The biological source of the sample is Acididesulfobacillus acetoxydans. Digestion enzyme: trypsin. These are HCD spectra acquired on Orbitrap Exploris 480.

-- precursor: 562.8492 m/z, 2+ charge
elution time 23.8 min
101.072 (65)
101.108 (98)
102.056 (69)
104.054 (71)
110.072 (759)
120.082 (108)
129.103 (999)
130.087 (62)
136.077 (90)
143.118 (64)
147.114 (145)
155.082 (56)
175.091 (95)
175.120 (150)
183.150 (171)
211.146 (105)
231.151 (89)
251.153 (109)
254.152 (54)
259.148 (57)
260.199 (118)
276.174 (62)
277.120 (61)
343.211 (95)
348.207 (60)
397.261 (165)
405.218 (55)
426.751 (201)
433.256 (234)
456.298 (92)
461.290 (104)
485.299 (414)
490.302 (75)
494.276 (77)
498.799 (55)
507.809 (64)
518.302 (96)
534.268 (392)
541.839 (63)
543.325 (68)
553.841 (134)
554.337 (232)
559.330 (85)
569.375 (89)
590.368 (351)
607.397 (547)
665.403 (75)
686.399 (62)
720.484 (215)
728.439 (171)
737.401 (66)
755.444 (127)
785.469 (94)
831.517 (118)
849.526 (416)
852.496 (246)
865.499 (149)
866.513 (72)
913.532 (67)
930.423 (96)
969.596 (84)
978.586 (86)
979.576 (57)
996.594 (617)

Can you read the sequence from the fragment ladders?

Neutral precursor mass: 1123.684 Da, from m/z 562.8492 at charge 2+.

y ions read from the C-terminal end; the starting point is water plus a proton (19.018):
y1 147.114: +128.096 = K
y2 260.199: +113.085 = L/I
y3 397.261: +137.062 = H
y5 607.397: +210.136 = a gap, perhaps L/I + P
y6 720.484: +113.087 = L/I
y7 849.526: +129.042 = E
y8 996.594: +147.068 = F
From the last y ion to the intact peptide (MH+): 128.10 = K

Here is the b series, read from the N-terminus and starting from a proton (1.007):
b2 276.174: +275.167 = a gap, perhaps F + K
b3 405.218: +129.044 = E
b4 518.302: +113.084 = L/I
b6 728.439: +210.137 = a gap, perhaps L/I + P
b7 865.499: +137.060 = H
b8 978.586: +113.087 = L/I
Delta mass, final b ion to full peptide (MH+ minus water): 128.09 = K

The steps fix KFEL<gap 210.137>HLK, where a mass stands for residues that they leave open. Any L could be I.

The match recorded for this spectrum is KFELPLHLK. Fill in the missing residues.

- PL: calculated 210.137, observed 210.137
Whole peptide: calculated 1123.675 Da, measured 1123.684.

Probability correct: 0.99
Labelled peaks: 147.114 y1+ | 260.199 y2+ | 397.261 y3+ | 607.397 y5+ | 720.484 y6+ | 849.526 y7+ | 996.594 y8+ | 498.799 y8++ | 276.174 b2+ | 405.218 b3+ | 518.302 b4+ | 728.439 b6+ | 865.499 b7+ | 433.256 b7++ | 978.586 b8+ | 129.103 y1-H2O+ | 130.087 y1-NH3+ | 590.368 y5-NH3+ | 831.517 y7-H2O+ | 979.576 y8-NH3+ | 259.148 b2-NH3+ | 101.108 a1+ | 553.841 precursor-H2O++ | 554.337 precursor-NH3++ | 183.150 internal-LP-CO | 211.146 internal-LP | 251.153 internal-LH | 277.120 internal-FE | 348.207 internal-PLH | 461.290 internal-LPLH | 102.056 Imm-E | 110.072 Imm-H | 120.082 Imm-F
Likely also present: ASLPGEILPAR/2 at m/z 562.33, with 175.120 y1+ | 343.211 y3+ | 456.298 y4+ | 755.444 y7+ | 852.496 y8+